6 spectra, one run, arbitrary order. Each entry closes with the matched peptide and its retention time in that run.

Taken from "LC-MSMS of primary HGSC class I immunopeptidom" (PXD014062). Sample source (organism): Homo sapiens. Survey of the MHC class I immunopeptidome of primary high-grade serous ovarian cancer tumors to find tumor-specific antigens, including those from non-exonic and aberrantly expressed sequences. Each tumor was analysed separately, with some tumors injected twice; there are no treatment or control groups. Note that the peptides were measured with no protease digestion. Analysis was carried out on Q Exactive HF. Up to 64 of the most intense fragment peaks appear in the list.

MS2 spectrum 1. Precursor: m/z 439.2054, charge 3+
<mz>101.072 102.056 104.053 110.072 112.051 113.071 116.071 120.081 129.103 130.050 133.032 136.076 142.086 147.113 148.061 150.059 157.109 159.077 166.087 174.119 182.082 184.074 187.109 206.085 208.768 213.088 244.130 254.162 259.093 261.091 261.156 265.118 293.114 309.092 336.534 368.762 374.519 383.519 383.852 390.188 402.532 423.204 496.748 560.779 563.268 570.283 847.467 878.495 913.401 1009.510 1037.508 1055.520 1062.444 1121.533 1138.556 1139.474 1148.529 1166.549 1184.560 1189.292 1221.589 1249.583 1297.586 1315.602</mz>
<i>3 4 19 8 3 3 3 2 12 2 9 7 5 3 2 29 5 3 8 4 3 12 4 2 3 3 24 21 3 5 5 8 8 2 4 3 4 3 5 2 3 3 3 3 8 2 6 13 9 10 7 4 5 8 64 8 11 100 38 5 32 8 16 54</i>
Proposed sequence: RPHGDRKSCEM (99%)
Annotation: {"Imm-E": 102.056, "Imm-M": 104.053, "Imm-H": 110.072, "y(1)": 150.059, "b(3)-H2O++": 187.109, "b(2)": 254.162, "y(2)-H2O": 261.091, "b(5)": 563.268, "b(7)": 847.467, "a(9)": 1009.510, "b(9)": 1037.508, "y(9)": 1062.444, "a(10)": 1138.556, "b(10)-H2O": 1148.529, "b(10)": 1166.549, "prec": 1315.602}
Retention time: 11.5 min

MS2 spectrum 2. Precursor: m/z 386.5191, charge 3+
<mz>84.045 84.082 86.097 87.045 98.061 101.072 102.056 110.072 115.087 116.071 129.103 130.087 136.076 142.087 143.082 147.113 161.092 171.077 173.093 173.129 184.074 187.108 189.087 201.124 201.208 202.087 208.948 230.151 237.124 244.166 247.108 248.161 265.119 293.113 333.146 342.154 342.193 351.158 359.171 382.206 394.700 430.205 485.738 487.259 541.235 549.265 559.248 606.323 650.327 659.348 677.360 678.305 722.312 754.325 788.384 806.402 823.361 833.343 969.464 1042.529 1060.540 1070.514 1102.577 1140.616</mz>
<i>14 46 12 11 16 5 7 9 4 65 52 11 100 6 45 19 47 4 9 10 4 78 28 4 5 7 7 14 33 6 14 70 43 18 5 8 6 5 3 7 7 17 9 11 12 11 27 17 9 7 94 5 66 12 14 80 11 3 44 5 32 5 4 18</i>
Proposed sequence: STYEASRDTK (99%)
Annotation: {"Imm-E-H2O": 84.045, "Imm-K-NH3": 84.082, "Imm-E": 102.056, "y(2)-NH3++": 116.071, "y(1)-H2O": 129.103, "y(1)-NH3": 130.087, "Imm-Y": 136.076, "y(1)": 147.113, "a(2)": 161.092, "b(2)-H2O": 171.077, "y(3)-H2O++": 173.093, "b(2)": 189.087, "y(2)-H2O": 230.151, "internal TY-CO": 237.124, "internal TY-H2O": 247.108, "y(2)": 248.161, "internal TY": 265.119, "internal YE": 293.113, "internal SRD": 359.171, "y(7)-H2O++": 394.700, "internal ASRD": 430.205, "y(5)": 606.323, "y(6)-H2O": 659.348, "y(6)": 677.360, "y(7)-H2O": 788.384, "y(7)": 806.402, "y(8)": 969.464, "y(9)": 1070.514}
Retention time: 11.2 min

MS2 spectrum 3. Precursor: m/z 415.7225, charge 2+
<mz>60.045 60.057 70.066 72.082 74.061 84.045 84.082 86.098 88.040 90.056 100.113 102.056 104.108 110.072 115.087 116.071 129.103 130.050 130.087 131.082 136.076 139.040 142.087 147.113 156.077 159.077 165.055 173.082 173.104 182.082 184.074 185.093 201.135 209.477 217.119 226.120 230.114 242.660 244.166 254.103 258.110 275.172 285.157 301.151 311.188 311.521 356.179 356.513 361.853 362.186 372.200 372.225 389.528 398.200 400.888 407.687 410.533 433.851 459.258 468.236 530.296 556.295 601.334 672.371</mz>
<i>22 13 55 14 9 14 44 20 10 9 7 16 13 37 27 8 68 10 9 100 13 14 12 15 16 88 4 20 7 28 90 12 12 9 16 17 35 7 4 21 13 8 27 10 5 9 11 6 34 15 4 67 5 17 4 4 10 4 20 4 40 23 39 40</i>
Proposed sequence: SAAAASPQK (99%)
Annotation: {"a(1)": 60.045, "Imm-P": 70.066, "Imm-Q-NH3": 84.045, "Imm-K-NH3": 84.082, "y(1)-H2O": 129.103, "y(1)-NH3": 130.087, "a(2)": 131.082, "y(1)": 147.113, "b(2)": 159.077, "internal SP": 185.093, "internal PQ": 226.120, "b(3)": 230.114, "y(2)": 275.172, "internal AAAA": 285.157, "b(4)": 301.151, "y(3)": 372.225, "y(4)": 459.258, "y(5)": 530.296, "y(6)": 601.334, "y(7)": 672.371}
Retention time: 9.2 min

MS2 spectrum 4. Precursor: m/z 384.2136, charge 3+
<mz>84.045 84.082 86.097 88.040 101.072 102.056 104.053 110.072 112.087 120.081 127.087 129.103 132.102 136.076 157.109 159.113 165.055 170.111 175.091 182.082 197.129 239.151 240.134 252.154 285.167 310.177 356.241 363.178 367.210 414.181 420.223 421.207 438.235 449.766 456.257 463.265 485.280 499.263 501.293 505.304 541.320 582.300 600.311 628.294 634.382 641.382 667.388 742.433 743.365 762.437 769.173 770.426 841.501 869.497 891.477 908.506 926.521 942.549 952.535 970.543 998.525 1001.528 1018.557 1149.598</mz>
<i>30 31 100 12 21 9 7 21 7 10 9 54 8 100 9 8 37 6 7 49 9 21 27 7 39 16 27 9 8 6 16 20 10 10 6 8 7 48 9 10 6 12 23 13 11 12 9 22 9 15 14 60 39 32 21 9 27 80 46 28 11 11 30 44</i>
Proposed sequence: RQVDTLQKY (99%)
Annotation: {"Imm-Q-NH3": 84.045, "Imm-K-NH3": 84.082, "Imm-L/I": 86.097, "Imm-D": 88.040, "Imm-Q": 101.072, "Imm-R-NH3": 112.087, "Imm-Y": 136.076, "y(1)": 182.082, "b(2)": 285.167, "y(2)": 310.177, "a(3)": 356.241, "b(3)-NH3": 367.210, "y(3)-H2O": 420.223, "y(3)-NH3": 421.207, "y(3)": 438.235, "b(8)++": 485.280, "b(4)": 499.263, "b(5)-H2O": 582.300, "b(5)": 600.311}
Retention time: 32.8 min

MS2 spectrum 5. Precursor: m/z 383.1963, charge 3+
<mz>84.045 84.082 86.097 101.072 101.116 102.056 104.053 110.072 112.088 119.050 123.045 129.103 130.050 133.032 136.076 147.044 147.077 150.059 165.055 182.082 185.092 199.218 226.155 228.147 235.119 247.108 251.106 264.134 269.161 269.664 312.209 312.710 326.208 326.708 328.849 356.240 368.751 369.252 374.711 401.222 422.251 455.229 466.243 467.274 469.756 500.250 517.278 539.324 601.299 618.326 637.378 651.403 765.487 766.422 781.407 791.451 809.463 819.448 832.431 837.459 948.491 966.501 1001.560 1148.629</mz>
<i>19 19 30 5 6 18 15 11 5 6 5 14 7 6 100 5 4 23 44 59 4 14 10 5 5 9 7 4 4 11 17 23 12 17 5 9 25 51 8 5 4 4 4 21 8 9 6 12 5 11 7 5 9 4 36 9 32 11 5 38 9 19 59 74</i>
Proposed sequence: RAKPPSEAEY (99%)
Annotation: {"Imm-E-H2O": 84.045, "Imm-K-NH3": 84.082, "Imm-E": 102.056, "Imm-R-NH3": 112.088, "Imm-Y": 136.076, "y(1)": 182.082, "b(2)": 228.147, "b(3)": 356.240, "b(7)-H2O++": 374.711, "b(6)": 637.378, "b(7)": 766.422, "a(8)": 809.463, "b(8)-H2O": 819.448, "b(8)": 837.459, "b(9)-H2O": 948.491, "b(9)": 966.501}
Retention time: 22.8 min

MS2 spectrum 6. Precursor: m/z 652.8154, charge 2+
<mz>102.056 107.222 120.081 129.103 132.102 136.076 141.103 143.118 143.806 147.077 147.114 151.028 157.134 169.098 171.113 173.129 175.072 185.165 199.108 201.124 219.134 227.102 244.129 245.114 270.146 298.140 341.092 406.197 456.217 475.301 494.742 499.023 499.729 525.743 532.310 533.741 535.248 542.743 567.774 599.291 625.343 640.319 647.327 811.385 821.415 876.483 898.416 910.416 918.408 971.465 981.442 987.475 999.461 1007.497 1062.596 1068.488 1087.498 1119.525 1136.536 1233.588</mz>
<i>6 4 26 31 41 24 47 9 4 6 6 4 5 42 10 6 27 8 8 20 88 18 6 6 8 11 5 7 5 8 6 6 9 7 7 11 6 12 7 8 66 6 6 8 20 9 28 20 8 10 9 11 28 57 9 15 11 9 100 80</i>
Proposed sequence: APEWRNGSTSSL (99%)
Annotation: {"Imm-E": 102.056, "y(1)": 132.102, "a(2)": 141.103, "internal SS-CO": 147.077, "b(2)": 169.098, "internal SS": 175.072, "internal PE-CO": 199.108, "y(2)-H2O": 201.124, "y(2)": 219.134, "internal PE": 227.102, "a(3)": 270.146, "b(3)": 298.140, "b(7)++": 406.197, "b(5)": 640.319, "b(7)": 811.385, "y(8)": 821.415, "b(8)": 898.416, "a(9)": 971.465, "b(9)": 999.461, "y(9)": 1007.497, "b(10)-H2O": 1068.488, "y(10)": 1136.536, "y(11)": 1233.588}
Retention time: 52.0 min